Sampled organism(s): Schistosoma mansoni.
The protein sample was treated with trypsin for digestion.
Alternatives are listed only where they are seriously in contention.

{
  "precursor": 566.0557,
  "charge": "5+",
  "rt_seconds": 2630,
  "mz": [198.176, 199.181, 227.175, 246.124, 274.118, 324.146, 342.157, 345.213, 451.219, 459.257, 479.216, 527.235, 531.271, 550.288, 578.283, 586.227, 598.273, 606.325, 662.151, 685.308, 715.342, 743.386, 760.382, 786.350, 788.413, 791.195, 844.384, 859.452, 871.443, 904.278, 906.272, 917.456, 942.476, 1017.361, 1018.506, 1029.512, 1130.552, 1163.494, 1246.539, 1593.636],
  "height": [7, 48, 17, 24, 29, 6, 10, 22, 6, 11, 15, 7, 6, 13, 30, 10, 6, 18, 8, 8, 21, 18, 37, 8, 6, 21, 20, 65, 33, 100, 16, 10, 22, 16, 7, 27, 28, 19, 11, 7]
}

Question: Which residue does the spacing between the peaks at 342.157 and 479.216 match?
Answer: A residue mass of 137.059, that of histidine (H), matches the observed gap of 137.059.

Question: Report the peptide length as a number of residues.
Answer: 26 residues.

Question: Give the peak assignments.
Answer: 871.443 is y8, 578.283 is b5, 1130.552 is y11, 1029.512 is y10, 942.476 is y9, 345.213 is y3, 715.342 is b6, 844.384 is b7, 1163.494 is b10, 606.325 is y5, 743.386 is y6, 479.216 is b4, 550.288 is a5, 459.257 is y4, 1246.539 is b11-H2O, 342.157 is b3, 527.235 is y24^5, 324.146 is b3-H2O, 451.219 is a4

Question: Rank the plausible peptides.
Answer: HGFHVHEFGDTTNGC(cam)TSAGAHFNPTK [confident]